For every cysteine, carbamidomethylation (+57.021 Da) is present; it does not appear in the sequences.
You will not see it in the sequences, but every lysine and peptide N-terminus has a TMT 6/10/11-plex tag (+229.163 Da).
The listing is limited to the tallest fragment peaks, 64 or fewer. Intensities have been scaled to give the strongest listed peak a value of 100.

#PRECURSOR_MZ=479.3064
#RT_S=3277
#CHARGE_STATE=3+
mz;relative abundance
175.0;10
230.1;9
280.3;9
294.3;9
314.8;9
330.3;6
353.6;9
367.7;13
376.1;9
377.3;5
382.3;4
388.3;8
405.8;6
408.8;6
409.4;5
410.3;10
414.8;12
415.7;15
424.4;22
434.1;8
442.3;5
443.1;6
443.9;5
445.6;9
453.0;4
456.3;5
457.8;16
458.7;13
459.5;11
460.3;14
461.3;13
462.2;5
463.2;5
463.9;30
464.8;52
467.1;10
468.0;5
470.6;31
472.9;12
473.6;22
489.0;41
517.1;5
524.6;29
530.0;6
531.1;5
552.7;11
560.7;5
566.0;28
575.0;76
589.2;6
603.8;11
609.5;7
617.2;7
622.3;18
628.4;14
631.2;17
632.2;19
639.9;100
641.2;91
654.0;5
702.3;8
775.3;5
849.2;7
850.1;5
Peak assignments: 575.0 b6 2+, 489.0 b4 2+, 524.6 b5 2+, 566.0 b6-H2O 2+, 473.6 precursor-H2O 3+, 424.4 b3 2+, 460.3 y4, 367.7 b2 2+, 175.0 y1, 294.3 b1 2+, 702.3 y6, 442.3 y4-H2O
Candidate peptides:
- KFLEATLR 0.99
Modified residues: only the fixed ones
Formula: C61[13C]8H116N14[15N]2O16
Calculated mass: 1434.8964 Da
Intensity explained: 28%
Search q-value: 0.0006
Protein match: Glutaminyl-peptide cyclotransferase-like protein (QPCTL, Q9NXS2)
Organism: Homo sapiens
Observed mass: 1434.897 Da

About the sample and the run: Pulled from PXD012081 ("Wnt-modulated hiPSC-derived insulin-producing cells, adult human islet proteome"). In terms of species, the sample is from Homo sapiens. Experimental condition: run type: fraction series; material: hiPSC-derived pancreatic endocrine cells and adult pancreatic islets (mixed in TMT pool); extract: basic pH reversed-phase peptide fraction. The peptides come from proteins digested with trypsin. Tandem mass spectra were obtained on Orbitrap Fusion by means of CID fragmentation. Fragment m/z values are accurate only to about 0.5.